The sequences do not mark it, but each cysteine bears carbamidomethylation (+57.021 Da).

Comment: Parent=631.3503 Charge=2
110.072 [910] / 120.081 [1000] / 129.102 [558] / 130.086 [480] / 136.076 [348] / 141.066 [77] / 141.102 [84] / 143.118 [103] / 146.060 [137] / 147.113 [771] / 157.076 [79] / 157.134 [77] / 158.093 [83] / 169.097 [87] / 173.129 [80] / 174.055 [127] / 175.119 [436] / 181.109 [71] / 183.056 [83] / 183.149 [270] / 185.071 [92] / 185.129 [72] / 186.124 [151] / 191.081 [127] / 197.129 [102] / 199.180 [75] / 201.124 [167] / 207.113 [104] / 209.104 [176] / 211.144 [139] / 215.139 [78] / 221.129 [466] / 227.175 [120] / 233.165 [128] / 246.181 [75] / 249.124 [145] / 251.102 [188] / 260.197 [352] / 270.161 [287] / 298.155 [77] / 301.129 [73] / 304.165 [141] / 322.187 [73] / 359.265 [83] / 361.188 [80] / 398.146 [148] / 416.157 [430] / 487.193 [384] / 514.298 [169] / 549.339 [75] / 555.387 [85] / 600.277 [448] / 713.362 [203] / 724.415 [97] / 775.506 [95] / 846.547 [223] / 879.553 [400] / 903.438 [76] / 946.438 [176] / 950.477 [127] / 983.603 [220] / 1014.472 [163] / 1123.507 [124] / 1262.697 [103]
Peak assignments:
immonium H: 110.07
y1-H2O: 129.10
y1-NH3: 130.09
immonium Y: 136.08
y1: 147.11
int(AL-CO): 157.13
int(HA-CO): 181.11
int(AL): 185.13
int(LL-CO): 199.18
int(HA): 209.10
int(LL): 227.18
a2: 251.10
y2: 260.20
int(YH): 301.13
int(LW(kyn)): 304.17
int(HAL): 322.19
y3: 359.27
b3-H2O: 398.15
b3: 416.16
b4: 487.19
y4: 549.34
b5: 600.28
b6: 713.36
y6: 775.51
y7: 846.55
b7: 903.44
y8: 983.60
Rank 1: DYHALLW(kyn)VLK
Estimated confidence: strong
PTMs: oxidation to kynurenine on W7
Formula: C61H92N14O15
Monoisotopic mass: 1260.6867 Da
Matched intensity: 52%
Backbone bonds with an ion: 8 of 9
Neutral mass: 1260.686 Da

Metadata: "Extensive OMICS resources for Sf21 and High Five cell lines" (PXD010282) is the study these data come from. Organisms in this study: Spodoptera frugiperda and Trichoplusia ni. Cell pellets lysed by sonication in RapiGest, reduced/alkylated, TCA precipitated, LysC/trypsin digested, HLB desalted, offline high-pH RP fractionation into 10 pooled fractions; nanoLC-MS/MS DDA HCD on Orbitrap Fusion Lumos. Recorded for this sample: strain: Sf21; material: cells; extract: tryptic peptides, high pH reversed-phase prefractionated; method: MaxQuant Andromeda peak list, HCD FTMS. The proteins were cleaved with trypsin. Peaks come from MaxQuant's processed lists, in which most multiply charged fragments are given as 1+.